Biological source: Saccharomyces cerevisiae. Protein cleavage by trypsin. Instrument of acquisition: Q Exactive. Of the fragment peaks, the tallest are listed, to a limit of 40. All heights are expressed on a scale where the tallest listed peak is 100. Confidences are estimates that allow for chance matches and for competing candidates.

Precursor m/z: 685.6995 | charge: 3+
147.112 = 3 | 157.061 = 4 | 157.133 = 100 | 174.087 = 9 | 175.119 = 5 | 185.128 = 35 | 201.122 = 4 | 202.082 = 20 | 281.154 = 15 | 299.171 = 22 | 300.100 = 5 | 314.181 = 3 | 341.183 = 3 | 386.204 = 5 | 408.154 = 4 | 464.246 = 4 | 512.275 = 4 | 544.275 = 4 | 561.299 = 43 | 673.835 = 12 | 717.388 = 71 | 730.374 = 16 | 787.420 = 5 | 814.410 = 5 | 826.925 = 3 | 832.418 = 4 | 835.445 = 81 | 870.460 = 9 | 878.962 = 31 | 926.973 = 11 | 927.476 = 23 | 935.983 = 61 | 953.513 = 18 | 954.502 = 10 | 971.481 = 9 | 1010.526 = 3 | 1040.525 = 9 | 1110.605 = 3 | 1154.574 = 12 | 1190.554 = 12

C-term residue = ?
Arginine, written R.

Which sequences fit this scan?
AINSPIIRPSSSN[+0.9840]GVPTTSR
Match probability: 99%
Runners-up: -

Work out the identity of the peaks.
157.133 -> a2, 835.445 -> y16²⁺, 717.388 -> y7, 935.983 -> y18²⁺, 561.299 -> y5, 185.128 -> b2, 878.962 -> y17²⁺, 927.476 -> y18-NH3²⁺, 299.171 -> b3, 202.082 -> int NS, 730.374 -> y14²⁺, 281.154 -> y5²⁺, 1190.554 -> y12, 673.835 -> y13²⁺, 926.973 -> y18-H2O²⁺, 174.087 -> int NS-CO, 386.204 -> b4, 175.119 -> y1, 787.420 -> b16-H2O²⁺, 814.410 -> y8-H2O, 832.418 -> y8, 464.246 -> y4, 544.275 -> y5-NH3, 826.925 -> y16-NH3²⁺

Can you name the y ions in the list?
y1, y4, y5, y7, y8, y12, y13, y14, y16, y17 and y18.